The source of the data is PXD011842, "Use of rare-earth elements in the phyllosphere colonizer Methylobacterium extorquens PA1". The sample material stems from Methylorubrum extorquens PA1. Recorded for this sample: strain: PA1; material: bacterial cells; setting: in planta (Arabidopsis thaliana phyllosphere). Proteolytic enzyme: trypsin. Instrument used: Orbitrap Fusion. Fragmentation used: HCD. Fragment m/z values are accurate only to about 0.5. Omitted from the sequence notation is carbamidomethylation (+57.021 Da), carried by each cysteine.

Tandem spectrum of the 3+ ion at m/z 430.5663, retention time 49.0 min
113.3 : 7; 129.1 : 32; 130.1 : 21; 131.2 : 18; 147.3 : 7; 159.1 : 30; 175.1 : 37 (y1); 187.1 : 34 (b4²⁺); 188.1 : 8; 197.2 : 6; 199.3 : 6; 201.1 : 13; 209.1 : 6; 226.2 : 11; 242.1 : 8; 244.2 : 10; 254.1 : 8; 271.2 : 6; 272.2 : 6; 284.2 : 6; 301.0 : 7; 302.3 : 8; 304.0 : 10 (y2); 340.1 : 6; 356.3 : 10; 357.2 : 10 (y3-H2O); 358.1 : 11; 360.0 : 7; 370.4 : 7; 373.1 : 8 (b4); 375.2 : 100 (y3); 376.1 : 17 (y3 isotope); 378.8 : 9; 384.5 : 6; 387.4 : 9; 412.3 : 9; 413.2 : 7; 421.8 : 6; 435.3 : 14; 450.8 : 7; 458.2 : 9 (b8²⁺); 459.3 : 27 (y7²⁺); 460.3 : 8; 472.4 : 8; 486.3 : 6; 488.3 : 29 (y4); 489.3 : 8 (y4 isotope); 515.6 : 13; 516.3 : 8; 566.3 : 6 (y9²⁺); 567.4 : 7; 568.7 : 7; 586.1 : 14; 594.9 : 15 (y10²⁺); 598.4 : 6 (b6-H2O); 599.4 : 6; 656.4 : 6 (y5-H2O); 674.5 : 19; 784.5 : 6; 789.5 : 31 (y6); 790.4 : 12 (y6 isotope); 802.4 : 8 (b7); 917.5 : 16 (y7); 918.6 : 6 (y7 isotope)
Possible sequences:
1) TGTLKDWIAER | 99%
Modifications: none
Elemental formula: C57H92N16O18
Monoisotopic mass: 1288.6776 Da
Precursor error: -0.4 ppm
Explained intensity: 48%
Backbone bonds with an ion: 8 of 10
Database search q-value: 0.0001